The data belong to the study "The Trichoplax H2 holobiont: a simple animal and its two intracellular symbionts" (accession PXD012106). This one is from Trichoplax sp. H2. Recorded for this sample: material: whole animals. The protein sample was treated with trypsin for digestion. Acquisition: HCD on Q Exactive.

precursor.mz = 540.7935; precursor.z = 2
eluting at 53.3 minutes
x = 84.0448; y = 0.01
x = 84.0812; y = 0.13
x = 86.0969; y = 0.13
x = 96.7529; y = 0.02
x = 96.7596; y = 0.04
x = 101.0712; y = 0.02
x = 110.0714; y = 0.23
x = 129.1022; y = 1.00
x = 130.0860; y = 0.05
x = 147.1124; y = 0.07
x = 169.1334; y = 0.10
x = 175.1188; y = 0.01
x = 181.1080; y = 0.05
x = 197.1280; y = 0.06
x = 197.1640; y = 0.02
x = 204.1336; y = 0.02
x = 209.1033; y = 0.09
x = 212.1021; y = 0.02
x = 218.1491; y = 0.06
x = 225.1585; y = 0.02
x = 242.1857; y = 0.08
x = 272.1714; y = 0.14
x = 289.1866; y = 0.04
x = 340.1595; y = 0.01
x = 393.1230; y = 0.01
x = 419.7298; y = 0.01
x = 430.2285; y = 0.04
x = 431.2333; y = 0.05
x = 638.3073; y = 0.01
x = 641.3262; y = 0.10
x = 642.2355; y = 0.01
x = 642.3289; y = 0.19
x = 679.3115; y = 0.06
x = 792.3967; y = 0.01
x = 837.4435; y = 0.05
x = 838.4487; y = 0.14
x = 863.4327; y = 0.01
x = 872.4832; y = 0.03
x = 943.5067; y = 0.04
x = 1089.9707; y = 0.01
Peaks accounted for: y1 +K 147.11, y2 +A 218.15, y3 +A 289.19, y8 872.48, y9 +A 943.51, b2 +HA 209.10, b6 679.31, b6(2+) 340.16, b7 +L 792.40, b8 +A 863.43, y1-H2O 129.10, y1-NH3 130.09, a2 181.11, imm. Q-NH3 84.04, imm. K-NH3 84.08, imm. L/I 86.10, imm. Q 101.07, imm. H 110.07
Leading candidate: HADNLQLAAK (0.99)
Chemical formula: C46H77N15O15 | Calculated mass: 1079.5724 Da | Explained intensity: 64% | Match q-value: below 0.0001 | Source protein: N-alpha-acetyltransferase 15, NatA auxiliary subunit (TRIADDRAFT_25871, B3RYH3) | Precursor neutral mass: 1079.572 Da